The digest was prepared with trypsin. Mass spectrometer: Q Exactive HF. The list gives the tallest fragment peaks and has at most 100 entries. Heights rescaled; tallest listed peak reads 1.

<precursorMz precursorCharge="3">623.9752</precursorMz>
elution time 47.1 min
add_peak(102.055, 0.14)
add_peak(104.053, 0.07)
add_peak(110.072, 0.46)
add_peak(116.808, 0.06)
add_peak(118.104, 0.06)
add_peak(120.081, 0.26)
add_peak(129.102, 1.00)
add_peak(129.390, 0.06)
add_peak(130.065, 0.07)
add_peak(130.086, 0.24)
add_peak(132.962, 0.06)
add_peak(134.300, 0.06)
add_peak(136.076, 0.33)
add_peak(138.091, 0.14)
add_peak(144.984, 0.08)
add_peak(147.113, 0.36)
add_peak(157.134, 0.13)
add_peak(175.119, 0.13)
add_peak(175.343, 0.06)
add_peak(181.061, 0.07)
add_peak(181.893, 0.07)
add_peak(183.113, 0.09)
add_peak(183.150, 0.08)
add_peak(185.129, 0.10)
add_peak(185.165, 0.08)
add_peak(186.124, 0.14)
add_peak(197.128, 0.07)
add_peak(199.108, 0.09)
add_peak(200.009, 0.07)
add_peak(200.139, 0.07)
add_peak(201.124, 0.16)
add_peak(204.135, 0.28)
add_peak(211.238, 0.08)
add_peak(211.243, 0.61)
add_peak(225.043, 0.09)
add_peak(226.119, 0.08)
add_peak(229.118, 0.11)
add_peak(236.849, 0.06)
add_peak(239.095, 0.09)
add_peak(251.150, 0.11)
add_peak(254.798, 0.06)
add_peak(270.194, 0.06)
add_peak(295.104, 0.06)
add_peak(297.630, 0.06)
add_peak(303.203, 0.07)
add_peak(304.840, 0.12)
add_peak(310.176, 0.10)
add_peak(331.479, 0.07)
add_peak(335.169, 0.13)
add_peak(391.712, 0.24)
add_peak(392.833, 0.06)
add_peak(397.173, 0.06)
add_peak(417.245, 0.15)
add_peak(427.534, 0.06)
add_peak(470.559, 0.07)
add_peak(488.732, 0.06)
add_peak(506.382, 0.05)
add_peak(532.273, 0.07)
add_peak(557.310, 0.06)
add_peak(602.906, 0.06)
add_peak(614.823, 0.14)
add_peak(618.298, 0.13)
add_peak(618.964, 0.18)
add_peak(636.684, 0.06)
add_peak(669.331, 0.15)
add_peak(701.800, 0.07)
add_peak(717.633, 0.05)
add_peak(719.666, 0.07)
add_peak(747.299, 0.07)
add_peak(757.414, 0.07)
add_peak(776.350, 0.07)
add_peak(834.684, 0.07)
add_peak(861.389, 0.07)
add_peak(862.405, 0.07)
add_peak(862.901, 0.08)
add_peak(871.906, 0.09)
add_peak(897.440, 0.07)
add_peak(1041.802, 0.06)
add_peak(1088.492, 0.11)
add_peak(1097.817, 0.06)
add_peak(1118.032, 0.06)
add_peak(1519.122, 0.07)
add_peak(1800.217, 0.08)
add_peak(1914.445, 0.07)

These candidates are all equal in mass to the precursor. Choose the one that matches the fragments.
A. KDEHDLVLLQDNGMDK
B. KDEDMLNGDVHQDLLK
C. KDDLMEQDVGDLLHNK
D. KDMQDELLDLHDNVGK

The answer is D. How many b and y ions does each candidate match? 2 for A, 2 for B, 2 for C and 12 for D.

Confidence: high, 90%
Assigned peaks: y1-18 at 129.10; Imm-H at 110.07; y1 at 147.11; y2 at 204.14; y7^2+ at 391.71; y1-17 at 130.09; y6 at 669.33; y4 at 417.25; y2-18 at 186.12; Imm-E at 102.06; parent-17^3+ at 618.30; y6^2+ at 335.17; b9 at 1088.49; y15-17^2+ at 862.90; b2-18 at 226.12; b6 at 747.30; y5 at 532.27; y8 at 897.44; y3 at 303.20; Imm-M at 104.05; b15^2+ at 862.41